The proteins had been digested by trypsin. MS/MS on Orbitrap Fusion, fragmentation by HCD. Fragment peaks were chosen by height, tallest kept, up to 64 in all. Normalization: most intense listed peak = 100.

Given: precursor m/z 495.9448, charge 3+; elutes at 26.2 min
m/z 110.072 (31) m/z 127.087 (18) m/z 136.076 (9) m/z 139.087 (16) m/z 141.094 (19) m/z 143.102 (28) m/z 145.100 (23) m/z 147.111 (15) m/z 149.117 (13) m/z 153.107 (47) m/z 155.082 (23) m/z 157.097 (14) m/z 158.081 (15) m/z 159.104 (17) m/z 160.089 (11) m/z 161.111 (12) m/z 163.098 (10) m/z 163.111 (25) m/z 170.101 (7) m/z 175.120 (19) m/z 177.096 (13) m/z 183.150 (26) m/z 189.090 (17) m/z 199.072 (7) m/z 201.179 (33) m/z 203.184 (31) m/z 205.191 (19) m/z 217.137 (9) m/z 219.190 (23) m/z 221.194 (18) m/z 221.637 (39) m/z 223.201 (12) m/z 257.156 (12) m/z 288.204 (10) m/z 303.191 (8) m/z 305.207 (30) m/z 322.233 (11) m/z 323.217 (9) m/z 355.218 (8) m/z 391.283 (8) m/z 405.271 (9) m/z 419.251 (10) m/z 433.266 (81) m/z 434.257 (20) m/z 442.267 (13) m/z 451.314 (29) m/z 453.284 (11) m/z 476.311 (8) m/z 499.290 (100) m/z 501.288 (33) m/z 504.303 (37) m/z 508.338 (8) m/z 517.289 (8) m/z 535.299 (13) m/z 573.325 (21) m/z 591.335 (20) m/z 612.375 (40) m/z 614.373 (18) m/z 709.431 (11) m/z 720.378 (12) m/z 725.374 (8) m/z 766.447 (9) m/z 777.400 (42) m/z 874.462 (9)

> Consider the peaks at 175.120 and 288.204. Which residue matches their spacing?
The gap amounts to 113.084; the matching residue is leucine or isoleucine (L/I) at residue mass 113.084.

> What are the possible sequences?
(+304.21)-HAVTGEAVELR
Estimated confidence: highly likely

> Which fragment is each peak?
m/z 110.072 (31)[imm H] m/z 127.087 (18)[n/a] m/z 136.076 (9)[n/a] m/z 139.087 (16)[n/a] m/z 141.094 (19)[n/a] m/z 143.102 (28)[n/a] m/z 145.100 (23)[n/a] m/z 147.111 (15)[n/a] m/z 149.117 (13)[n/a] m/z 153.107 (47)[n/a] m/z 155.082 (23)[n/a] m/z 157.097 (14)[n/a] m/z 158.081 (15)[n/a] m/z 159.104 (17)[n/a] m/z 160.089 (11)[n/a] m/z 161.111 (12)[n/a] m/z 163.098 (10)[n/a] m/z 163.111 (25)[n/a] m/z 170.101 (7)[n/a] m/z 175.120 (19)[y(1)] m/z 177.096 (13)[n/a] m/z 183.150 (26)[n/a] m/z 189.090 (17)[n/a] m/z 199.072 (7)[n/a] m/z 201.179 (33)[n/a] m/z 203.184 (31)[n/a] m/z 205.191 (19)[n/a] m/z 217.137 (9)[n/a] m/z 219.190 (23)[n/a] m/z 221.194 (18)[n/a] m/z 221.637 (39)[b(1)++] m/z 223.201 (12)[n/a] m/z 257.156 (12)[b(2)++] m/z 288.204 (10)[y(2)] m/z 303.191 (8)[n/a] m/z 305.207 (30)[n/a] m/z 322.233 (11)[n/a] m/z 323.217 (9)[n/a] m/z 355.218 (8)[n/a] m/z 391.283 (8)[n/a] m/z 405.271 (9)[n/a] m/z 419.251 (10)[n/a] m/z 433.266 (81)[n/a] m/z 434.257 (20)[n/a] m/z 442.267 (13)[b(1)] m/z 451.314 (29)[n/a] m/z 453.284 (11)[n/a] m/z 476.311 (8)[n/a] m/z 499.290 (100)[y(4)-NH3] m/z 501.288 (33)[n/a] m/z 504.303 (37)[n/a] m/z 508.338 (8)[n/a] m/z 517.289 (8)[n/a] m/z 535.299 (13)[b(8)++] m/z 573.325 (21)[n/a] m/z 591.335 (20)[n/a] m/z 612.375 (40)[b(3)] m/z 614.373 (18)[n/a] m/z 709.431 (11)[n/a] m/z 720.378 (12)[n/a] m/z 725.374 (8)[n/a] m/z 766.447 (9)[n/a] m/z 777.400 (42)[n/a] m/z 874.462 (9)[y(8)]